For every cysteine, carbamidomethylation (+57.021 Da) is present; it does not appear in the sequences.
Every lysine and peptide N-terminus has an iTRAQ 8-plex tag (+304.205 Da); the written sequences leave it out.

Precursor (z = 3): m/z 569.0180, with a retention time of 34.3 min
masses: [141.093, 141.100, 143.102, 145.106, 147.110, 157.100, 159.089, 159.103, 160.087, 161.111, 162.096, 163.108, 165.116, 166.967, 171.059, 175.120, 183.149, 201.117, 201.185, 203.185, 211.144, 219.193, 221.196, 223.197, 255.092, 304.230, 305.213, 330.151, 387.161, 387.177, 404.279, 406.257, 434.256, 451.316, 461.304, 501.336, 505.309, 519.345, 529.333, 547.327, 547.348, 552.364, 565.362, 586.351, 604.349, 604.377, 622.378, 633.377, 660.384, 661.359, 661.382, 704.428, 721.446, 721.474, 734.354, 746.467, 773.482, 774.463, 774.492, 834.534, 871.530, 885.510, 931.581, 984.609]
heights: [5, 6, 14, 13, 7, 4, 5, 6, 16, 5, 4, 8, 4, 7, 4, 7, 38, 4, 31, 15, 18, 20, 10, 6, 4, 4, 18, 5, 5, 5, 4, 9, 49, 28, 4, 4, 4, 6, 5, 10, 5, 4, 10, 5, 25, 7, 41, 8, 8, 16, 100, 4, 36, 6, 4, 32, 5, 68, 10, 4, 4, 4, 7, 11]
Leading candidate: ELGGIPIVGNK (prob. 99%)
Mods: only the fixed ones | Formula: C63[13C]14H133N19[15N]2O21 | Monoisotopic mass: 1704.0395 Da | Explained intensity: 62% | Cleavages seen: 10 of 10 | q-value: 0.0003 | Measured neutral mass: 1704.032 Da
Annotated peaks: 451.316: y1, 565.362: y2, 622.378: y3, 721.446: y4, 834.534: y5, 931.581: y6, 434.256: b1, 547.348: b2, 604.349: b3, 661.382: b4, 774.463: b5, 871.530: b6, 984.609: b7, 704.428: y4-NH3, 529.333: b2-H2O, 586.351: b3-H2O, 406.257: a1, 519.345: a2, 746.467: a5, 183.149: internal IP-CO, 211.144: internal IP, 305.213: cleaved tag

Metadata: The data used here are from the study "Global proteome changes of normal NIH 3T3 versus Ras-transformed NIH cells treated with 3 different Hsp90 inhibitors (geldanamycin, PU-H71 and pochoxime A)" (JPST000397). Source organism: Mus musculus. Sample conditions: material: cultured fibroblast cells; time: 24 h treatment; medium: DMEM with 10% fetal bovine serum; mixed in run: normal NIH-3T3 and Ras-transformed NIH-3T3 cells treated with vehicle (DMSO), geldanamycin, PU-H71 or pochoxime A. Cleaved with trypsin. Instrument | TripleTOF 5600.